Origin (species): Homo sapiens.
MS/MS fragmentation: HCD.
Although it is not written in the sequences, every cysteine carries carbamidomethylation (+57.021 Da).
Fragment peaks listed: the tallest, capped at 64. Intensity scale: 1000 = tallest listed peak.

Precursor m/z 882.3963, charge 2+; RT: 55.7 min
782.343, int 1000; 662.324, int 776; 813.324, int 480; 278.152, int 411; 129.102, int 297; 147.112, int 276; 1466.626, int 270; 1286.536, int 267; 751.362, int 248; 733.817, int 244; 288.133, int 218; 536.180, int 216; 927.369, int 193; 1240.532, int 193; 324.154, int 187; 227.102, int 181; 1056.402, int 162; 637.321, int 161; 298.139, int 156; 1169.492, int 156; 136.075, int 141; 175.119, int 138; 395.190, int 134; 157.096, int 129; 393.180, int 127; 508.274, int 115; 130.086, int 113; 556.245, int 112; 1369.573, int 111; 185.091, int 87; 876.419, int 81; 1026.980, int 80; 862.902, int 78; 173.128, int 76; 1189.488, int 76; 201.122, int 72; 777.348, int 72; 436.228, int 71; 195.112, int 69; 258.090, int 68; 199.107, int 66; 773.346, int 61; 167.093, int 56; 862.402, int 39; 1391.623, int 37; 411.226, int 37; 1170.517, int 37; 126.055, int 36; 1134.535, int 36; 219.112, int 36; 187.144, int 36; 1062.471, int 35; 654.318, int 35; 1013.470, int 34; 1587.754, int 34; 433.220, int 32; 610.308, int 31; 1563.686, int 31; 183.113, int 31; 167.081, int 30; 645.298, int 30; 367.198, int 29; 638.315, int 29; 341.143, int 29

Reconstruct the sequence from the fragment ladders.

Given a precursor m/z of 882.3963 and a charge of 2+, the neutral mass equals 1762.778 Da.

The y series is read from the C-terminus and starts from water plus a proton (19.018):
y1 147.112: +128.094 = K
y2 278.152: +131.040 = M
y3 393.180: +115.028 = D
y4 556.245: +163.065 = Y
y6 813.324: +257.079 = a gap (could be C(+57.02) + P, in either order)
y7 927.369: +114.045 = N
y8 1056.402: +129.033 = E
y9 1169.492: +113.090 = L/I
y10 1240.532: +71.040 = A
y11 1369.573: +129.041 = E
y12 1466.626: +97.053 = P
y13 1563.686: +97.060 = P
Last y -> MH+ (whole peptide): 200.10 = a gap (could be A + E, or L/I + S, or T + V, in either order)

Combined: [200.10 Da]PPEALEN[257.079 Da]YDMK. These steps give only the mass of each gap. I and L are not distinguished.

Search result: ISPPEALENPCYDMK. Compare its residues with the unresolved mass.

Gap 200.10 -> IS (200.116)
Gap 257.079 -> PC[+57.0215] (257.083)
Total: 1762.791 Da calculated, 1762.778 Da from the precursor.

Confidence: fairly confident, 90%
Fragment assignments: 129.102 [y1-H2O] | 130.086 [y1-NH3] | 136.075 [immonium Y] | 147.112 [y1] | 157.096 [internal-SP-CO] | 167.081 [internal-SP-H2O] | 173.128 [a2] | 183.113 [b2-H2O] | 185.091 [internal-SP] | 195.112 [internal-PP] | 199.107 [internal-PE-CO] | 201.122 [b2] | 227.102 [internal-PE] | 258.090 [internal-PC] | 278.152 [y2] | 298.139 [internal-PEA] | 324.154 [internal-PPE] | 341.143 [internal-ENP] | 393.180 [y3] | 395.190 [internal-PPEA] | 411.226 [internal-PEAL] | 508.274 [internal-PPEAL] | 536.180 [internal-PCYD] | 556.245 [y4] | 637.321 [internal-PPEALE] | 733.817 [y12(2+)] | 782.343 [y13(2+)] | 813.324 [y6] | 927.369 [y7] | 1056.402 [y8] | 1169.492 [y9] | 1240.532 [y10] | 1369.573 [y11] | 1466.626 [y12] | 1563.686 [y13]